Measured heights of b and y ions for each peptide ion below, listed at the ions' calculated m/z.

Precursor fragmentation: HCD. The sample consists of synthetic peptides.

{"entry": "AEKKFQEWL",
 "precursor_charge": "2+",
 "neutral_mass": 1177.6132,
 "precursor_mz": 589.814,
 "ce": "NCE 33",
 "mz": [132.102, 201.087, 318.181, 329.182, 366.706, 431.227, 447.224, 457.277, 489.774, 524.267, 554.295, 575.282, 604.345, 722.351, 732.404, 850.446, 861.446, 978.541, 1047.526, 1107.583],
 "intensity": [61.77, 88.23, 91.16, 11.77, 5.88, 17.65, 5.88, 26.46, 35.30, 64.70, 14.71, 5.88, 38.23, 2.94, 38.23, 35.30, 100.00, 50.00, 14.71, 2.94],
 "ion": ["y(1)", "b(2)", "y(2)", "b(3)", "b(6)^2+", "b(7)^2+", "y(3)", "b(4)", "y(7)^2+", "b(8)^2+", "y(8)^2+", "y(4)", "b(5)", "y(5)", "b(6)", "y(6)", "b(7)", "y(7)", "b(8)", "y(8)"]}

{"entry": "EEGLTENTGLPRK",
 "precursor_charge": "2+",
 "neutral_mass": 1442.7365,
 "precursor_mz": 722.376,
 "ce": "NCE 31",
 "mz": [147.113, 259.092, 303.214, 316.114, 393.235, 400.267, 429.198, 457.756, 508.280, 513.351, 530.246, 564.822, 570.372, 593.333, 657.854, 659.288, 671.420, 773.331, 785.463, 874.379, 914.505, 931.400, 1015.553, 1044.484, 1128.637, 1185.659, 1297.638],
 "intensity": [6.00, 18.99, 5.00, 50.00, 2.00, 87.99, 7.00, 4.00, 21.00, 11.00, 5.00, 7.00, 42.99, 39.99, 9.00, 2.00, 34.01, 2.00, 62.99, 2.00, 52.00, 2.00, 100.00, 2.00, 7.00, 28.00, 3.00],
 "ion": ["y(1)", "b(2)", "y(2)", "b(3)", "y(7)^2+", "y(3)", "b(4)", "y(8)^2+", "y(9)^2+", "y(4)", "b(5)", "y(10)^2+", "y(5)", "y(11)^2+", "y(12)^2+", "b(6)", "y(6)", "b(7)", "y(7)", "b(8)", "y(8)", "b(9)", "y(9)", "b(10)", "y(10)", "y(11)", "b(12)"]}

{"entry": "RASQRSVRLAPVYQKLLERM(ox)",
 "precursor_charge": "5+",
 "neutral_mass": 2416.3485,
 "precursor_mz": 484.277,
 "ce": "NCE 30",
 "mz": [166.053, 222.122, 314.518, 322.154, 339.186, 375.892, 403.234, 408.242, 441.265, 451.197, 495.620, 538.306, 544.980, 548.795, 564.281, 581.004, 618.699, 646.855, 661.394, 677.365, 742.926, 805.460, 806.955],
 "intensity": [6.82, 2.27, 4.54, 4.54, 6.82, 9.09, 4.54, 4.54, 59.08, 27.27, 100.00, 95.46, 4.54, 4.54, 70.46, 59.08, 2.27, 4.54, 13.64, 34.08, 11.36, 4.54, 4.54],
 "ion": ["y(1)", "b(4)^2+", "b(8)^3+", "y(2)", "y(5)^2+", "b(10)^3+", "y(6)^2+", "b(11)^3+", "b(12)^3+", "y(3)", "b(13)^3+", "b(14)^3+", "y(13)^3+", "y(8)^2+", "y(4)", "b(15)^3+", "b(16)^3+", "y(10)^2+", "b(12)^2+", "y(5)", "b(13)^2+", "y(6)", "b(14)^2+"]}

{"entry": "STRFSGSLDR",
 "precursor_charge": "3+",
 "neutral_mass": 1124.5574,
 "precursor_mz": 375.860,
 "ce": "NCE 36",
 "mz": [175.119, 189.087, 202.119, 290.146, 345.188, 403.230, 469.246, 490.262, 492.257, 519.770, 547.283, 579.289, 634.315, 636.310, 723.342, 781.384],
 "intensity": [100.00, 5.00, 2.00, 64.99, 32.01, 46.00, 10.00, 29.00, 10.00, 13.00, 34.01, 5.00, 15.00, 18.01, 4.00, 12.00],
 "ion": ["y(1)", "b(2)", "y(3)^2+", "y(2)", "b(3)", "y(3)", "y(8)^2+", "y(4)", "b(4)", "y(9)^2+", "y(5)", "b(5)", "y(6)", "b(6)", "b(7)", "y(7)"]}

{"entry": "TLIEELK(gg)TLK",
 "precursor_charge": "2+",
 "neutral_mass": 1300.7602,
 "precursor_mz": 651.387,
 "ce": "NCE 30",
 "mz": [147.113, 215.139, 260.197, 328.223, 361.245, 457.266, 487.779, 544.322, 586.308, 600.864, 603.382, 699.392, 716.466, 845.509, 941.530, 974.552, 1087.636, 1155.662],
 "intensity": [11.00, 95.02, 4.00, 12.00, 14.00, 8.00, 2.00, 32.01, 5.00, 4.00, 18.99, 3.00, 21.00, 45.00, 6.00, 100.00, 87.01, 1.00],
 "ion": ["y(1)", "b(2)", "y(2)", "b(3)", "y(3)", "b(4)", "y(7)^2+", "y(8)^2+", "b(5)", "y(9)^2+", "y(4)", "b(6)", "y(5)", "y(6)", "b(7)", "y(7)", "y(8)", "b(9)"]}

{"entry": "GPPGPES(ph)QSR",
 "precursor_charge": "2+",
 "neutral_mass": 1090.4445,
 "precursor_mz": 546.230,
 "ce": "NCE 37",
 "mz": [155.081, 175.119, 252.134, 309.156, 783.303, 937.378],
 "intensity": [100.00, 16.00, 14.00, 13.00, 12.00, 58.98],
 "ion": ["b(2)", "y(1)", "b(3)", "b(4)", "y(6)", "y(8)"]}

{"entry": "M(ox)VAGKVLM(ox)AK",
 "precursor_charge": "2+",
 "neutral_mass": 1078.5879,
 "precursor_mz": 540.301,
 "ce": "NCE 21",
 "mz": [147.113, 218.150, 247.111, 318.148, 417.249, 478.269, 503.265, 577.338, 602.333, 762.454, 833.491, 933.490],
 "intensity": [6.00, 9.00, 49.00, 30.00, 18.99, 5.00, 8.00, 35.01, 6.00, 47.00, 100.00, 9.00],
 "ion": ["y(1)", "y(2)", "b(2)", "b(3)", "y(8)^2+", "y(4)", "b(5)", "y(5)", "b(6)", "y(7)", "y(8)", "b(9)"]}

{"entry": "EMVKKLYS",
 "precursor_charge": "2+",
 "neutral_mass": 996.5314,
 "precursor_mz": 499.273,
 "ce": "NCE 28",
 "mz": [106.050, 261.090, 269.113, 360.159, 369.231, 434.752, 446.752, 510.292, 638.387, 729.433, 737.456, 868.496, 892.496],
 "intensity": [14.00, 62.99, 66.02, 10.00, 36.01, 60.99, 52.00, 49.00, 87.01, 30.00, 100.00, 9.00, 7.00],
 "ion": ["y(1)", "b(2)", "y(2)", "b(3)", "y(6)^2+", "y(7)^2+", "b(7)^2+", "y(4)", "y(5)", "b(6)", "y(6)", "y(7)", "b(7)"]}

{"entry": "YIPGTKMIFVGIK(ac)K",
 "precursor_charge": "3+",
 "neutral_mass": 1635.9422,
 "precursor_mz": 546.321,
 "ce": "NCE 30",
 "mz": [147.113, 277.155, 293.700, 317.218, 430.302, 487.324, 553.344, 586.392, 603.868, 632.378, 660.372, 680.905, 733.461, 846.545, 977.585, 1105.680],
 "intensity": [3.00, 9.00, 1.00, 10.00, 2.00, 18.01, 2.00, 11.00, 2.00, 7.00, 2.00, 100.00, 11.00, 6.00, 8.00, 2.00],
 "ion": ["y(1)", "b(2)", "y(5)^2+", "y(2)", "y(3)", "y(4)", "y(9)^2+", "y(5)", "y(10)^2+", "y(11)^2+", "b(6)", "y(12)^2+", "y(6)", "y(7)", "y(8)", "y(9)"]}

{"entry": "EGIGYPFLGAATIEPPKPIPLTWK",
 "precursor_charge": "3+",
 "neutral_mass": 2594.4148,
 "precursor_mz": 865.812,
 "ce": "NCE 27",
 "mz": [147.113, 187.071, 300.155, 333.192, 357.177, 434.240, 520.240, 588.861, 644.377, 795.966, 831.485, 854.513, 859.996, 916.538, 990.072, 1038.598, 1079.661, 1120.130, 1148.641, 1176.714, 1305.757, 1418.841, 1519.888, 1590.925],
 "intensity": [1.00, 8.00, 4.00, 4.00, 6.00, 3.00, 11.00, 8.00, 11.00, 2.00, 3.00, 4.00, 17.00, 11.00, 5.00, 100.00, 2.00, 5.00, 12.00, 23.00, 7.00, 3.00, 4.00, 2.00],
 "ion": ["y(1)", "b(2)", "b(3)", "y(2)", "b(4)", "y(3)", "b(5)", "y(10)^2+", "y(5)", "y(14)^2+", "y(15)^2+", "y(7)", "y(16)^2+", "y(17)^2+", "y(18)^2+", "y(19)^2+", "y(9)", "y(20)^2+", "y(21)^2+", "y(10)", "y(11)", "y(12)", "y(13)", "y(14)"]}